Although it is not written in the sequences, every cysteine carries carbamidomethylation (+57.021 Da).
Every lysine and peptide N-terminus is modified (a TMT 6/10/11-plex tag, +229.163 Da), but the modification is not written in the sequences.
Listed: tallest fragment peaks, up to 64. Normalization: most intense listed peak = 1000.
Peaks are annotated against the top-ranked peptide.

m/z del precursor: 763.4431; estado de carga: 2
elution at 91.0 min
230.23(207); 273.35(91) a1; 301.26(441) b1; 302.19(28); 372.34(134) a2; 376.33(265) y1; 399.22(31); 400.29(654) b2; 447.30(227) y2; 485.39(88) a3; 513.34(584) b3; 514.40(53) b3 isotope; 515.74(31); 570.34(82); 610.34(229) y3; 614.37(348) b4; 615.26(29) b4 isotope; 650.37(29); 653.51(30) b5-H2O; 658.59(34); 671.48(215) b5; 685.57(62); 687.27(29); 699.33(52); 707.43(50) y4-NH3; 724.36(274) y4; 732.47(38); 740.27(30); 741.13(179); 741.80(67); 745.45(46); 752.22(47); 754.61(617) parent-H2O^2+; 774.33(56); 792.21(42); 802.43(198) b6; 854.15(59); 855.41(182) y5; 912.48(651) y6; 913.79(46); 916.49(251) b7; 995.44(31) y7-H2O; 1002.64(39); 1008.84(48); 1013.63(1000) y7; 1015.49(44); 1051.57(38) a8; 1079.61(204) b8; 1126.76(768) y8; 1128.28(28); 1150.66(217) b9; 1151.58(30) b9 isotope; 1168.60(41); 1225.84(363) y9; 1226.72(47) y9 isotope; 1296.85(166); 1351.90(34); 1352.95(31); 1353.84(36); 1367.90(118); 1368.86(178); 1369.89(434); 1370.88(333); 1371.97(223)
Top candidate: AVITGMNYAK [0.99]
Modifications: only the fixed ones | Theoretical neutral mass: 1524.8740 Da | Precursor mass error: -1.5 ppm | Explained intensity: 74% | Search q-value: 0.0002 | Source protein: Small ribosomal subunit protein uS2 (PAPYR_6278, A0ABQ8UFG5) | Location: 236-245

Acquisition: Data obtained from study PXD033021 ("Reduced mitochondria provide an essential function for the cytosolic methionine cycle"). Sample from Paratrimastix pyriformis. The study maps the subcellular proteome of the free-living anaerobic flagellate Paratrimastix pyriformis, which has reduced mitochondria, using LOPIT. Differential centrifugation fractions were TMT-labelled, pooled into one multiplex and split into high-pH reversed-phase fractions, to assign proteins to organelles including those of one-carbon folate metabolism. Conditions of this sample: material: cells; tmt channels: differential centrifugation subcellular fractions (LOPIT). Proteolytic enzyme: trypsin. The peptide ions were fragmented by CID; the mass spectrometer was Orbitrap Fusion. Fragment tolerance: 0.5 m/z.